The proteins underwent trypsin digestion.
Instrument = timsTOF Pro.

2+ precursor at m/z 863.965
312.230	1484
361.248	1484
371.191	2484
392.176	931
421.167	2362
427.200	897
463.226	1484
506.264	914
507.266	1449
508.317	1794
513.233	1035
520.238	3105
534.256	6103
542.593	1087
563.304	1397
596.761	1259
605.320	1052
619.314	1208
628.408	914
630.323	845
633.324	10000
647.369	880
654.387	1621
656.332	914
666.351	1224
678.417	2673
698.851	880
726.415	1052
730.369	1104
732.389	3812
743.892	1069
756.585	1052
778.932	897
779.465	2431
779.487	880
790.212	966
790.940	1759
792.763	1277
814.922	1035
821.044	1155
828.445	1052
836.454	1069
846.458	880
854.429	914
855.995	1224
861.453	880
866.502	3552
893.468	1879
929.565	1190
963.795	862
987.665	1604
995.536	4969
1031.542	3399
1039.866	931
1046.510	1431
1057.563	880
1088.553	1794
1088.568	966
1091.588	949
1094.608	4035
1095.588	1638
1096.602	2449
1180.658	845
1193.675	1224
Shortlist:
1. IGAEYVVESTGLFLTK (0.99)
PTMs: none
Matched intensity: 41%
Bonds covered: 9 of 15
Peptide ends: one end was not made by the enzyme
Order not shown by the fragments: I1-E4, G11-L12, L14-K16
Fragment assignments: 361.248: y_3; 508.317: y_4; 678.417: y_6; 779.465: y_7; 866.502: y_8; 995.536: y_9; 1094.608: y_10; 1193.675: y_11; 371.191: b_4; 534.256: b_5; 633.324: b_6; 732.389: b_7; 506.264: a_5